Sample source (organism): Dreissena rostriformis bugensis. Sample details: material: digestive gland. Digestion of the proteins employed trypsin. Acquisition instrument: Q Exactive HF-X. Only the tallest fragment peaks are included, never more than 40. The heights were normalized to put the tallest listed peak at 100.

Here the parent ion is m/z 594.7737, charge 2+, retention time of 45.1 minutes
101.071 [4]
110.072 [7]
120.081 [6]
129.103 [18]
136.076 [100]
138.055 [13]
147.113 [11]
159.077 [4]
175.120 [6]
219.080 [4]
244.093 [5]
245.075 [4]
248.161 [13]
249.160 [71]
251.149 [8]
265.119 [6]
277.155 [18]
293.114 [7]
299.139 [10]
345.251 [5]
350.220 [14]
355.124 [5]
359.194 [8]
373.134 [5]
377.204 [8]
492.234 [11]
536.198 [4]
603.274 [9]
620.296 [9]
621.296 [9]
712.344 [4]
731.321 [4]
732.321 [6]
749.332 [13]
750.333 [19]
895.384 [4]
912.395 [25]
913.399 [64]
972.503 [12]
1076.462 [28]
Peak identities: 136.076 is imm(Y), 249.160 is a2, 912.395 is y7, 277.155 is b2, 129.103 is y1-H2O, 749.332 is y6, 248.161 is y2, 492.234 is y4, 147.113 is y1, 620.296 is y5, 359.194 is y3-H2O, 377.204 is y3, 293.114 is internal YE, 265.119 is internal YE-CO, 244.093 is internal QD, 355.124 is internal EQD-H2O, 373.134 is internal EQD, 731.321 is y6-H2O, 101.071 is imm(Q), 536.198 is internal YEQD
Best match: IYYEQDETK
Match confidence: near certain
Lower-ranked matches: -
Modifications: none
Molecular formula: C53H77N11O20
Calculated mass: 1187.5346 Da
Error: -1.5 ppm
Share of listed intensity explained: 59%
Cleavages seen: 7 of 8
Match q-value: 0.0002
Measured neutral mass: 1187.533 Da